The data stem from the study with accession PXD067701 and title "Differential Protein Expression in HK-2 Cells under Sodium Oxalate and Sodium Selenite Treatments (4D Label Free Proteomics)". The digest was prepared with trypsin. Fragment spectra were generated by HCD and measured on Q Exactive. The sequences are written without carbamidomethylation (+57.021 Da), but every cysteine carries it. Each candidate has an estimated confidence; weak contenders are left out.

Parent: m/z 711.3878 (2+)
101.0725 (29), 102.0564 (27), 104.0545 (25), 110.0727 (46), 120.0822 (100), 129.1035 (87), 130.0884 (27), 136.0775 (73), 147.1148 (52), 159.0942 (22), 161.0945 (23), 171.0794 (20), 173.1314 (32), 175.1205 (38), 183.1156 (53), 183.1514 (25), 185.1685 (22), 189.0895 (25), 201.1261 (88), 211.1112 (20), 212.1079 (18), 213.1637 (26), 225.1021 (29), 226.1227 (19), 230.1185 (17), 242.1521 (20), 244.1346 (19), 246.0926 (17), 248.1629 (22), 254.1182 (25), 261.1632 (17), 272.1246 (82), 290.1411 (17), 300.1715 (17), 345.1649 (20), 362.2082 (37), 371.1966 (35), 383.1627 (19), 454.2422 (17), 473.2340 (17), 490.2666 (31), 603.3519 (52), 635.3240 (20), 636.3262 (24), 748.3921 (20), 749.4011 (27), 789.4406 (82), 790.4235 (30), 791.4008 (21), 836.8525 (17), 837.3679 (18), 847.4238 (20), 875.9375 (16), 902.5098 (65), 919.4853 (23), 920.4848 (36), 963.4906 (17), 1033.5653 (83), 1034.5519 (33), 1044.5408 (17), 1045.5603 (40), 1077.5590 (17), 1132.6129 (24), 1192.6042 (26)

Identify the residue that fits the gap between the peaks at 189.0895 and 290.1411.
Gap 101.0516: threonine (T), residue mass 101.0477.

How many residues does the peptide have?
It contains 12 residues.

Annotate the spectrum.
{"y1 +K": 147.1148, "y2 +N": 261.1632, "y3 +T": 362.2082, "y4 +Q": 490.2666, "y5 +L": 603.3519, "y6 +W": 789.4406, "y7 +L": 902.5098, "y8 +M": 1033.5653, "y9 +V": 1132.6129, "b2 +TS": 189.0895, "b3 +T": 290.1411, "y1-H2O": 129.1035, "y1-NH3": 130.0884, "y2-NH3": 244.1346, "y4-NH3": 473.2340, "b2-H2O": 171.0794, "b3-H2O": 272.1246, "b4-H2O": 371.1966, "a2": 161.0945, "imm Q": 101.0725, "imm M": 104.0545, "imm W": 159.0942}

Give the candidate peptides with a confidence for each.
TSTVMLWLQTNK (prob. 0.99)

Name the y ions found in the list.
y1, y2, y3, y4, y5, y6, y7, y8 and y9.

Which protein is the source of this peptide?
F-actin-capping protein subunit beta (CAPZB, P47756), residues 170 to 181.

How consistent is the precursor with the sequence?
Taking 711.3765 as the calculated m/z, the error equals +15.9 ppm.

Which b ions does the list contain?
b2 and b3.